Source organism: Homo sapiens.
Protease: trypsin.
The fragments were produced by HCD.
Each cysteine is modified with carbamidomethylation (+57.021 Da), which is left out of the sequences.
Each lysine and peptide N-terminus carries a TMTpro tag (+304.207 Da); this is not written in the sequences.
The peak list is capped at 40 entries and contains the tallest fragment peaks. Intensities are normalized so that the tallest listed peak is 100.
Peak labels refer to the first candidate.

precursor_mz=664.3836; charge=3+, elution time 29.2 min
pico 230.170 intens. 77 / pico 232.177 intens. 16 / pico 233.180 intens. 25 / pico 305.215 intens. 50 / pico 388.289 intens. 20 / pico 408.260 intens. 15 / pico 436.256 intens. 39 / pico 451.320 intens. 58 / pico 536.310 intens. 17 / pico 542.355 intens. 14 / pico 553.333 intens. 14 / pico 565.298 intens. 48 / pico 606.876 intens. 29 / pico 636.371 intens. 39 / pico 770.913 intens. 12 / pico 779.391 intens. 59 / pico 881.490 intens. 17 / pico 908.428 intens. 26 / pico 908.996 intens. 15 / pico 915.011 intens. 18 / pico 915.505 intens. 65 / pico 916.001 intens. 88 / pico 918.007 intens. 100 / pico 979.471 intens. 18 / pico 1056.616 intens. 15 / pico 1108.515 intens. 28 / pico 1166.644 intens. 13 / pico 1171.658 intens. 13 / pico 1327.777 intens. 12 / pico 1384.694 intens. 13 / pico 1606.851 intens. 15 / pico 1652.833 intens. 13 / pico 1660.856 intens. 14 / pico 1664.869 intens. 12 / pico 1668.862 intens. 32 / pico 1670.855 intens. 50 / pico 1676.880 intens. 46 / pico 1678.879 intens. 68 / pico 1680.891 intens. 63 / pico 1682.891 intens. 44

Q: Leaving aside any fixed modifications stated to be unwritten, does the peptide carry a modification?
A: No, none to report.

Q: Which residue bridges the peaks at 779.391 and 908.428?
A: The spacing comes out at 129.037. That corresponds to glutamate (E), residue mass 129.043.

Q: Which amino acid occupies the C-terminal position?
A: Lysine, i.e. K.

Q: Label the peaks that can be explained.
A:
ion	m/z
y1	451.320
y4^2+	542.355
y5^2+	606.876
y6	1327.777
b1	436.256
b2	565.298
b4	779.391
b5	908.428
b6	979.471
b7	1108.515
b8^2+	770.913
a1	408.260
a3	636.371
tag ion	305.215

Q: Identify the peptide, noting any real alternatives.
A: MEVDEAEKK
Confidence: 0.99

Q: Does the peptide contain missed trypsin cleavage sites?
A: 1 altogether: after K8.

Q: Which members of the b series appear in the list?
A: b1, b2, b4, b5, b6, b7 and b8.